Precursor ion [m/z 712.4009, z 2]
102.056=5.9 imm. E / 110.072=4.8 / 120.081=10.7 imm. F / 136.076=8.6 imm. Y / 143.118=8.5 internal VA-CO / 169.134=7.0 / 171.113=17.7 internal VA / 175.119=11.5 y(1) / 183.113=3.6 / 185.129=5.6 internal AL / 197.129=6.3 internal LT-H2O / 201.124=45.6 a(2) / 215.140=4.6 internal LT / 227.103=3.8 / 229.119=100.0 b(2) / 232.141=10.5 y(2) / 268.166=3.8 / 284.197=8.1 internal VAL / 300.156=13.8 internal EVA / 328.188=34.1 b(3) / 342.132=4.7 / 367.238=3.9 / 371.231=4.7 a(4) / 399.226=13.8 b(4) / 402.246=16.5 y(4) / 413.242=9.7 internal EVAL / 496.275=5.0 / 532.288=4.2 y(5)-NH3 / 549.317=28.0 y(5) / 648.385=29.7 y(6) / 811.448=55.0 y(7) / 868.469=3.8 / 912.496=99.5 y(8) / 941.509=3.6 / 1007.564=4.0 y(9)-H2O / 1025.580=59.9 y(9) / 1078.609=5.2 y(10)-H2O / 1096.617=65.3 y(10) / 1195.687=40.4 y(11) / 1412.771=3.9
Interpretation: VEVALTYVFGIGR, probability 99%
Modifications: none | Chemical formula: C67H106N16O18 | Calculated mass: 1422.7871 Da | Precursor mass error: +0.1 ppm | Intensity explained: 94% | Cleavages seen: 10 of 12 | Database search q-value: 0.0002 | Protein: Small ribosomal subunit protein uS13 (rpsM1, A0ABY3Z4L3) | Protein's organism: Streptomyces rimosus | Residues whose order the peaks leave open: V1-E2, G10-I11

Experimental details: Sample source (organism): Streptomyces rimosus subsp. rimosus. Experimental condition: material: cells. Enzymatic digestion was performed using trypsin. Instrument = Q Exactive HF. Where isotope peaks gave a fragment's charge, it was converted to its singly charged m/z.